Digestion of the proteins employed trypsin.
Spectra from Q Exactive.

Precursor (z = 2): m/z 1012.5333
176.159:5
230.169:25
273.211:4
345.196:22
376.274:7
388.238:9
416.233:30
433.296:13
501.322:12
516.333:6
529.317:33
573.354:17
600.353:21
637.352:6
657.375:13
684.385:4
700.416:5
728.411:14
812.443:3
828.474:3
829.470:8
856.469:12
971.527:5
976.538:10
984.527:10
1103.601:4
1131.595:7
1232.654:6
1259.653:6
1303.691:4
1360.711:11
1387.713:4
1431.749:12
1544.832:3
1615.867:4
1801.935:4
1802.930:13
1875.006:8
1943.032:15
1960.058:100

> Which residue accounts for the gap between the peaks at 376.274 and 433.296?
Spacing 57.022 -> glycine (G), residue mass 57.021.

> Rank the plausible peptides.
* [+229.1629]-DAIAGAQQFQQGM[+15.9949]GK[+229.1629] (0.99)

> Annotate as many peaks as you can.
mz,ion
376.274,y1 +K[+229.1629]
433.296,y2 +G
637.352,y4 +GM[+15.9949]
345.196,b1 +[+229.1629]-D
416.233,b2 +A
529.317,b3 +I
600.353,b4 +A
657.375,b5 +G
728.411,b6 +A
856.469,b7 +Q
984.527,b8 +Q
1131.595,b9 +F
1259.653,b10 +Q
1387.713,b11 +Q
516.333,y3-64
573.354,y4-64
829.470,y6-64
976.538,y7-64
1232.654,y9-64
1303.691,y10-64
1360.711,y11-64
1431.749,y12-64
1544.832,y13-64
1615.867,y14-64
388.238,a2
501.322,a3
700.416,a6
828.474,a7
1103.601,a9
230.169,cleaved tag

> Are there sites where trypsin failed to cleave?
Count: 0.

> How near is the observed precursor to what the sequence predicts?
Using the theoretical m/z of 1012.5354, one obtains an error of -2.1 ppm.

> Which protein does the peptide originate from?
Uncharacterized protein (NEMVEDRAFT_v1g175175, A7SWZ6), residues 270 to 284.